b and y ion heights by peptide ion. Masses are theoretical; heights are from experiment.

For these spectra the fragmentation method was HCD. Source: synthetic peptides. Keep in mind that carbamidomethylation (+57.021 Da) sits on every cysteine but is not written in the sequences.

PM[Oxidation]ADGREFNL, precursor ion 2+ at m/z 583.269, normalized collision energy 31
132.102 5 y1+
245.095 36 b2+
246.145 4 y2+
316.133 5 b3+
387.166 3 b7++
431.159 6 b4+
460.700 6 b8++
517.722 20 b9++
735.378 39 y6+
773.325 3 b7+
850.405 26 y7+
920.393 6 b8+
921.442 100 y8+
1068.478 34 y9+

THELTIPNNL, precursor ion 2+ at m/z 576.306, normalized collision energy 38
132.102 27 y1+
239.114 97 b2+
246.145 11 y2+
368.156 100 b3+
457.241 27 y4+
481.241 49 b4+
582.288 56 b5+
695.372 32 b6+

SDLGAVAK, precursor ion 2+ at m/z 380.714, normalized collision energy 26
147.113 13 y1+
203.066 44 b2+
218.150 31 y2+
279.684 7 y6++
316.150 1 b3+
317.218 11 y3+
388.255 15 y4+
444.209 1 b5+
445.277 100 y5+
558.361 97 y6+
673.388 24 y7+

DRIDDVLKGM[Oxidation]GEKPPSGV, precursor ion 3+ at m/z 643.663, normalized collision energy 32
118.086 9 y1+
175.108 8 y2+
262.140 3 y3+
272.135 6 b2+
359.193 17 y4+
385.219 3 b3+
456.245 100 y5+
459.223 3 y9++
478.264 2 b8++
500.246 18 b4+
506.775 17 b9++
551.782 25 y11++
580.292 9 b10++
584.340 19 y6+
608.324 7 y12++
615.273 69 b5+
657.858 7 y13++
673.324 4 b12++
713.383 7 y7+
714.342 55 b6+
737.372 12 b13++
770.404 20 y8+
772.885 4 y15++
785.898 6 b14++
827.426 73 b7+
829.427 10 y16++
917.440 4 y9+
955.521 13 b8+
974.461 20 y10+
1012.542 2 b9+
1102.556 3 y11+

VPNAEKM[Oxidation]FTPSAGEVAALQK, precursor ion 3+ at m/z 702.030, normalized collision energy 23
511.251 6 b5+
517.752 50 b9++
530.330 12 y5+
535.796 100 y11++
586.320 6 y12++
609.795 12 b11++
629.398 12 y6+
645.313 19 b12++
738.345 12 b14++
758.441 6 y7+
787.880 6 b15++
815.462 38 y8+
886.499 12 y9+
954.480 12 y18++
973.531 12 y10+
1034.498 25 b9+
1070.584 62 y11+

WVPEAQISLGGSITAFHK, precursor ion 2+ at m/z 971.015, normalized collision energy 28
284.172 3 y2+
286.155 5 b2+
431.240 2 y3+
502.277 1 y4+
603.325 1 y5+
711.346 1 b6+
715.394 5 y14++
824.430 4 b7+
828.441 100 y16++
860.462 4 y8+
877.975 2 y17++
917.484 15 y9+
1030.568 4 y10+
1117.600 19 y11+
1230.684 7 y12+
1358.743 4 y13+
1429.780 1 y14+

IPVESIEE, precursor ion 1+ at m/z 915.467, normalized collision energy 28
211.144 32 b2+
277.103 12 y2+
310.213 21 b3+
390.187 7 y3+
439.255 75 b4+
526.287 100 b5+
606.262 14 y5+
639.371 56 b6+
768.414 56 b7+
802.383 50 y7+